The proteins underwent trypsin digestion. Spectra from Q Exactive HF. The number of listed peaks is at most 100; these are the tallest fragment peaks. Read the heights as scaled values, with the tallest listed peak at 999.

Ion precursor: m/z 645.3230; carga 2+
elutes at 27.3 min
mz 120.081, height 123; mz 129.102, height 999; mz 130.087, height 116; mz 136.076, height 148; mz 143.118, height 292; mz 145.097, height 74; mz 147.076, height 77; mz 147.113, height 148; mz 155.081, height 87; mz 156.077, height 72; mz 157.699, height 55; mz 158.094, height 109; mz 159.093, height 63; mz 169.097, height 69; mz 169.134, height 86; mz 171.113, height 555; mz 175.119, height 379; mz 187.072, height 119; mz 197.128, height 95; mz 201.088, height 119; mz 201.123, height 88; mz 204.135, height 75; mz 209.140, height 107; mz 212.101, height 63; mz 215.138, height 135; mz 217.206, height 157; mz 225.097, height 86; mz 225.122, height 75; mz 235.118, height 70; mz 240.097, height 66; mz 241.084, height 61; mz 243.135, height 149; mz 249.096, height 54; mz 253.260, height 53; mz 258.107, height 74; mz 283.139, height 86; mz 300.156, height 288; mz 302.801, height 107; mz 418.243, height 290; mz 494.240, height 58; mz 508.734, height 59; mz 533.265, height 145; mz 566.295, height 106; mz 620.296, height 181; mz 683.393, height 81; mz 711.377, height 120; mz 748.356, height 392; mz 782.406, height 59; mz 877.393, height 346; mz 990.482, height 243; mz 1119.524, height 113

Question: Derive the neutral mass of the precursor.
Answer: Taking the proton mass 1.00728 off the m/z and then multiplying by 2 gives 1288.631 Da.

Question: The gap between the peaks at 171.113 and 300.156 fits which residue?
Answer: The step is 129.043; glutamate (E) has residue mass 129.043 and matches it.

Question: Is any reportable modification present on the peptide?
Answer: Negative.

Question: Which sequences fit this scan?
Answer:
* VAELEQSDATAR (confident)

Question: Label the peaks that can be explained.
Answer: 171.113 b2; 748.356 y7; 175.119 y1; 877.393 y8; 143.118 a2; 418.243 y4; 300.156 b3; 990.482 y9; 620.296 y6; 243.135 internal EL; 533.265 y5; 215.138 internal EL-CO; 201.088 internal AE; 187.072 internal DA; 1119.524 y10; 158.094 y1-NH3; 225.122 internal EL-H2O; 258.107 internal EQ; 240.097 internal EQ-H2O

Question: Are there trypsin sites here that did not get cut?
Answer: Count: 0.

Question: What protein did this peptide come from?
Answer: GATA type zinc finger protein asd-4 (IFM46972_04723, A0A8H3NPC8, Aspergillus udagawae), residues 314 to 325; number of other genes with the same peptide: 7.